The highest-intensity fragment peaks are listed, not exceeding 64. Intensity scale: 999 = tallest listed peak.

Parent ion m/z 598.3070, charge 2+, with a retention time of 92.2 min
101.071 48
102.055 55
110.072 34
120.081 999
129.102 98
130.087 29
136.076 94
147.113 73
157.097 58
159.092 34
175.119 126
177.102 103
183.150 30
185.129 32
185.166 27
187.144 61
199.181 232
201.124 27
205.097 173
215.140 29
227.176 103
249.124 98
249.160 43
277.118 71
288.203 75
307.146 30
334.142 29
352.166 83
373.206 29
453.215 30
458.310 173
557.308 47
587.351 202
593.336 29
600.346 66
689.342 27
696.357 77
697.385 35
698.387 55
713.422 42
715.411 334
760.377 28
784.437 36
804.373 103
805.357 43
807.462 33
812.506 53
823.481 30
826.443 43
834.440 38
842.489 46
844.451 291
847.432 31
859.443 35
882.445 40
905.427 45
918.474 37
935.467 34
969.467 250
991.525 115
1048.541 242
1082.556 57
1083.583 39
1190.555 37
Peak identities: y(1) +R at 175.119, y(2) +L at 288.203, y(4) +GL at 458.310, y(5) +E at 587.351, y(6) +Q at 715.411, y(7) +E at 844.451, y(8) +F at 991.525, y(9) +G at 1048.541, b(2) +FG at 205.097, b(3) +F at 352.166, y(6)-NH3 at 698.387, y(7)-H2O at 826.443, a(2) at 177.102, internal-LL-CO at 199.181, internal-LL at 227.176, internal-FE-CO at 249.124, internal-FE at 277.118, internal-GFE at 334.142, immonium Q at 101.071, immonium E at 102.055, immonium F at 120.081
Proposed sequence: FGFEQEGLLR, very strong, 99%
Chemical formula: C55H82N14O16
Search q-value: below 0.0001
Measured neutral mass: 1194.599 Da
Residues the ladder does not order: G7-L8

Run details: Protein cleavage by trypsin. Recorded with HCD fragmentation (instrument: Orbitrap Exploris 480).